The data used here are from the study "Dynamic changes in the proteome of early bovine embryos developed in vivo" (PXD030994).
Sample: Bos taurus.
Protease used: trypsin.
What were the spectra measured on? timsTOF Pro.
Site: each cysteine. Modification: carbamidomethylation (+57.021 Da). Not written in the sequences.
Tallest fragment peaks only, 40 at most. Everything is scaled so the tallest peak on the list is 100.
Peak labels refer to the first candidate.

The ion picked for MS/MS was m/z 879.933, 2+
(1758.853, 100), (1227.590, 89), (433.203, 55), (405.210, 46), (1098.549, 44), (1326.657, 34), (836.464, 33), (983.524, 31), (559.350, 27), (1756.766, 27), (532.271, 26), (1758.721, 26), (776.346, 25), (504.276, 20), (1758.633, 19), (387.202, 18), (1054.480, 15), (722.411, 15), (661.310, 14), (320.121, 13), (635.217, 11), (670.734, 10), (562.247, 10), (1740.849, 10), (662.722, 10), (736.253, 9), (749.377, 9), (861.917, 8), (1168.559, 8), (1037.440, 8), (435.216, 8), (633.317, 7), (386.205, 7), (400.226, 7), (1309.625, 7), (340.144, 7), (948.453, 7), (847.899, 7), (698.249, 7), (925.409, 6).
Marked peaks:
* 559.350 = y(5)
* 722.411 = y(6)
* 836.464 = y(7)
* 983.524 = y(8)
* 1098.549 = y(9)
* 1227.590 = y(10)
* 1326.657 = y(11)
* 320.121 = b(3)
* 433.203 = b(4)
* 532.271 = b(5)
* 661.310 = b(6)
* 776.346 = b(7)
* 1037.440 = b(9)
* 1309.625 = y(11)-NH3
* 405.210 = a(4)
* 504.276 = a(5)
* 633.317 = a(6)
* 1758.853 = precursor
Candidate: FDGIVEDFNYGTLLR
Match probability: 99%
Next best: none in contention
Modifications: none; Chemical formula: C81H119N19O25; Calculated mass: 1757.8625 Da; Intensity explained: 71%; Bond coverage: 8 of 14; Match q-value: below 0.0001; Neutral mass: 1757.851 Da